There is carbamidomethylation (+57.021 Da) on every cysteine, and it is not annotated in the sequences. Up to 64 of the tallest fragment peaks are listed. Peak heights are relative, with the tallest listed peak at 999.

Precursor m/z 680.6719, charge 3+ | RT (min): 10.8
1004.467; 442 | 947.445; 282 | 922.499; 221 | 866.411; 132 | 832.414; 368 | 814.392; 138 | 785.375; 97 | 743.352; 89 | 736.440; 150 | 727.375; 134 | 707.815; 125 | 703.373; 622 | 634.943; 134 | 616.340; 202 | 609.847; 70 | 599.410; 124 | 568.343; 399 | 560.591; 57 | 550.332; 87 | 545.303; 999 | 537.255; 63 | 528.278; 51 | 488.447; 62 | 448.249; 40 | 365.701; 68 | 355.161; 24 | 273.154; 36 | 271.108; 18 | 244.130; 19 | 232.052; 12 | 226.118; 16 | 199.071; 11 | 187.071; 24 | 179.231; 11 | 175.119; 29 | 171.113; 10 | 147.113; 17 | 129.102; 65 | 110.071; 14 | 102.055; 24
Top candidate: KPVAATPAGENGDESAPTTAR
Confidence: very high, 99%
Mods: none | Molecular formula: C84H138N26O33 | Theoretical neutral mass: 2038.9920 Da | Bonds covered: 11 of 20 | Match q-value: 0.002 | Source protein: Hyaluronan/mRNA-binding protein domain-containing protein (PPAR00522_LOCUS22063, A0A7S0YTE5) | Residues: 90-110 | Precursor neutral mass: 2038.994 Da | Residues whose order the peaks leave open: K1-T6, P7-A8, G9-E10, T18-A20
Peak assignments: 102.055 -> imm. E, 171.113 -> internal VA, 175.119 -> y(1), 187.071 -> internal GE, 226.118 -> internal PAG, 244.130 -> internal AAT, 273.154 -> y(5) 2+, 355.161 -> internal PAGE, 448.249 -> y(4), 528.278 -> y(5)-NH3, 545.303 -> y(5), 550.332 -> b(6)-H2O, 568.343 -> b(6), 616.340 -> y(6), 703.373 -> y(7), 736.440 -> b(8), 814.392 -> y(8)-H2O, 832.414 -> y(8), 922.499 -> b(10), 947.445 -> y(9), 1004.467 -> y(10)

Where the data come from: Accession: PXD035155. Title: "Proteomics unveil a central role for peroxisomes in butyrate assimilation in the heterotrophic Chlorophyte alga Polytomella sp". Sample: Polytomella sp. SAG 198.80. Digestion: trypsin. MS used: Q Exactive HF.